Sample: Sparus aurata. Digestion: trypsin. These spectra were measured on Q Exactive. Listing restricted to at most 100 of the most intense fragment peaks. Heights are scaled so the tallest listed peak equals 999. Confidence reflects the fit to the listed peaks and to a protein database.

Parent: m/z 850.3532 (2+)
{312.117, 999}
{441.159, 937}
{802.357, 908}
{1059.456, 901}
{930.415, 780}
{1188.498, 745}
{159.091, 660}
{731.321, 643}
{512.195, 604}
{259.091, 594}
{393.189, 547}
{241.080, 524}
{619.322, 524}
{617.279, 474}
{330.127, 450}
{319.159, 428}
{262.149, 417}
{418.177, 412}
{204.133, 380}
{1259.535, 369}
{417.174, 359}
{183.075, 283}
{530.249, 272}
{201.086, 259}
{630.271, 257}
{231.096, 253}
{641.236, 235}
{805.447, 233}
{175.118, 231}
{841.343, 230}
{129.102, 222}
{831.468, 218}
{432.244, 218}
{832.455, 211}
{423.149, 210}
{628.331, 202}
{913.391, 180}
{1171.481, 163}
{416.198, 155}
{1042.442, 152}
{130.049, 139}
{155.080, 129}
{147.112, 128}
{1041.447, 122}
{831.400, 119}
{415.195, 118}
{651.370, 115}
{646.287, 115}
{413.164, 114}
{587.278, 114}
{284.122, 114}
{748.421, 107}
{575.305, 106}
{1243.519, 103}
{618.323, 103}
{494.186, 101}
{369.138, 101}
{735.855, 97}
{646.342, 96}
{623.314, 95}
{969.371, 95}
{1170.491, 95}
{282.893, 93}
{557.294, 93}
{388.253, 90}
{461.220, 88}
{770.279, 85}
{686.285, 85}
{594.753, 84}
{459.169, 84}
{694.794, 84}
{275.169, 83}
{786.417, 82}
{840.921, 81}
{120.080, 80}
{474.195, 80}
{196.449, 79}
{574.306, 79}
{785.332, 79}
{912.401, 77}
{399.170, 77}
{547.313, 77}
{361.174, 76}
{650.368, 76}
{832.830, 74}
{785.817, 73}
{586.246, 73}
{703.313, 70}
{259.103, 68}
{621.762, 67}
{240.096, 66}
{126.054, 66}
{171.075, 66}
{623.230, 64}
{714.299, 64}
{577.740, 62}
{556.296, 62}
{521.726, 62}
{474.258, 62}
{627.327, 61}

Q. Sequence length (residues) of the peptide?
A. Number of residues: 15.

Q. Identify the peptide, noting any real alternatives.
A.
#1 [Gln->pyro-Glu]-QAEEAEEQANSHMSR - 0.99

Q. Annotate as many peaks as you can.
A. 155.08 is a2; 175.12 is y1; 183.08 is b2; 201.09 is internal-AE; 231.10 is internal-EE-28; 241.08 is internal-EE-18; 259.09 is internal-EE; 262.15 is y2; 284.12 is a3; 312.12 is b3; 330.13 is internal-AEE; 393.19 is y3; 413.16 is a4; 423.15 is b4-18; 441.16 is b4; 459.17 is internal-EEAE; 494.19 is b5-18; 512.20 is b5; 530.25 is y4; 594.75 is y10^2+; 617.28 is y5; 621.76 is y11-17^2+; 623.23 is b6-18; 630.27 is y11^2+; 641.24 is b6; 686.29 is y12-17^2+; 694.79 is y12^2+; 714.30 is y6-17; 731.32 is y6; 770.28 is b7; 785.33 is y7-17; 802.36 is y7; 841.34 is precursor-18^2+; 912.40 is y8-18; 913.39 is y8-17; 930.42 is y8; 969.37 is b9; 1041.45 is y9-18; 1042.44 is y9-18 isotope; 1059.46 is y9; 1170.49 is y10-18; 1171.48 is y10-17; 1188.50 is y10; 1259.54 is y11